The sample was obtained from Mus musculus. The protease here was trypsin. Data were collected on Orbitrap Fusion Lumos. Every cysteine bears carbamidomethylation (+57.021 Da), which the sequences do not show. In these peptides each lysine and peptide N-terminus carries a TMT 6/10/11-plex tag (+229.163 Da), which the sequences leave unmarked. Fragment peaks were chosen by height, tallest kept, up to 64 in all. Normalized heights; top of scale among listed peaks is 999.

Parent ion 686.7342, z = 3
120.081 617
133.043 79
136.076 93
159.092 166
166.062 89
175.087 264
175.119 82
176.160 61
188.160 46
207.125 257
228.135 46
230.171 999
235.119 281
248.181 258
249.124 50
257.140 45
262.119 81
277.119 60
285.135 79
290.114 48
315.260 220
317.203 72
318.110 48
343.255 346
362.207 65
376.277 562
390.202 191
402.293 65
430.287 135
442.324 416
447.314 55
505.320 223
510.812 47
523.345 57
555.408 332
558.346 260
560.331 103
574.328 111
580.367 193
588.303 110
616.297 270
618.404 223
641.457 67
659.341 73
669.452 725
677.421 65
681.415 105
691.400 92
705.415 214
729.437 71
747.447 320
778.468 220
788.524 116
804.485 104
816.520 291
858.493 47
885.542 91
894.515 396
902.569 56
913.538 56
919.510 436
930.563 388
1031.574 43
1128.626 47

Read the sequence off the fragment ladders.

The neutral mass of the precursor (m/z 686.7342, 3+) is 2057.181 Da.

y ladder, starting at 19.018 for water plus a proton, read from the C-terminus:
y1 376.277: +357.259 = K(+229.16)
y2 505.320: +129.043 = E
y3 618.404: +113.084 = L/I
y4 747.447: +129.043 = E
y5 894.515: +147.068 = F
y6 1031.574: +137.059 = H
y7 1128.626: +97.052 = P
Last y ion to MH+: 929.56 = an open gap

Start at 1.007 (a proton) and follow the b series from the N-terminus:
b1 343.255: +342.248 = L/I with the terminal +229.16
b2 442.324: +99.069 = V
b3 555.408: +113.084 = L/I
b4 669.452: +114.044 = N
b5 816.520: +147.068 = F
b6 930.563: +114.043 = N

The match is IVLNFNPHFEIEK (calculated mass 2057.172 Da). Telling L from I takes more than these masses.

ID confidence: high, 99%
Peak labels:
230.171: cleaved tag
669.452: b4
120.081: imm(F)
376.277: y1
442.324: b2
894.515: y5
930.563: b6
343.255: b1
555.408: b3
747.447: y4
816.520: b5
235.119: int PH
207.125: int PH-CO
618.404: y3
505.320: y2
315.260: a1
390.202: int FEI
788.524: a5
574.328: b8-NH3++
262.119: int NF
285.135: int HF
729.437: y4-H2O
641.457: a4
277.119: int FE
902.569: a6
913.538: b6-NH3
249.124: int FE-CO
1128.626: y7
228.135: int LN
257.140: int HF-CO
1031.574: y6